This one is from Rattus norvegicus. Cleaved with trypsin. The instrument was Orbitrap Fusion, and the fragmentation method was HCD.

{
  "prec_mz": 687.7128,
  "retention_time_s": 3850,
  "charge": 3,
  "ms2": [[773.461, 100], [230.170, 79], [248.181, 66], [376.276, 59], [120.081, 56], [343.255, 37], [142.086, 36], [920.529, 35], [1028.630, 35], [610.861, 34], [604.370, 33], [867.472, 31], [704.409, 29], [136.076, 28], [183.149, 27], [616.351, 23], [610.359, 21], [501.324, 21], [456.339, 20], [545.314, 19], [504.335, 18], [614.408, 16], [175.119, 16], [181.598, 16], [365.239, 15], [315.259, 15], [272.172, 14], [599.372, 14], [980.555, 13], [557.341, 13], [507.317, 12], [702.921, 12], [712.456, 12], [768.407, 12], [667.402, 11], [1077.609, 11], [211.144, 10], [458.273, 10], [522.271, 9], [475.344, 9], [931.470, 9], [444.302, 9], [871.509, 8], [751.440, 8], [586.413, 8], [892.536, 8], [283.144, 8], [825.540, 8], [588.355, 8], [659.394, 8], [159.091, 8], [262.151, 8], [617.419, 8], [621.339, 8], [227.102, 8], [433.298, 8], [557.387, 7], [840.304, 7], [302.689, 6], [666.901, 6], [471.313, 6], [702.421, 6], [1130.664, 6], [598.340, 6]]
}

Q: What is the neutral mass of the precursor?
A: Evaluating 3 × (m/z − 1.00728) gives 2060.117 Da.

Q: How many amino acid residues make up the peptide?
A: It contains 15 residues.

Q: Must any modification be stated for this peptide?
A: Yes, report a TMT 6/10/11-plex tag on the N-terminus and oxidation on M13.

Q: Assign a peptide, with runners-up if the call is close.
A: (+229.16)-IITTDFPLYFVIM(+15.99)SR
P(correct): 99%
Lower-ranked matches: none

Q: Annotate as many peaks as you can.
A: 773.461 -> b5 | 230.170 -> cleaved tag | 120.081 -> imm. F | 343.255 -> b1 | 920.529 -> b6 | 867.472 -> y7-CH4SO | 704.409 -> y6-CH4SO | 136.076 -> imm. Y | 456.339 -> b2 | 175.119 -> y1 | 315.259 -> a1 | 980.555 -> y8-CH4SO | 557.341 -> y5-CH4SO | 768.407 -> y6 | 1077.609 -> y9-CH4SO | 458.273 -> y4-CH4SO | 522.271 -> y4 | 931.470 -> y7 | 892.536 -> a6 | 262.151 -> y2 | 621.339 -> y5 | 557.387 -> b3 | 1130.664 -> b8

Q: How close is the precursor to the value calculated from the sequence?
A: With a calculated m/z of 687.7146, the error comes to -2.6 ppm.

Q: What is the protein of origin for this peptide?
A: Ankyrin 1 (Ank1, A0A8I5ZJ94), residues 1095 to 1109.

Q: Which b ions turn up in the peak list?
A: b1, b2, b3, b5, b6 and b8.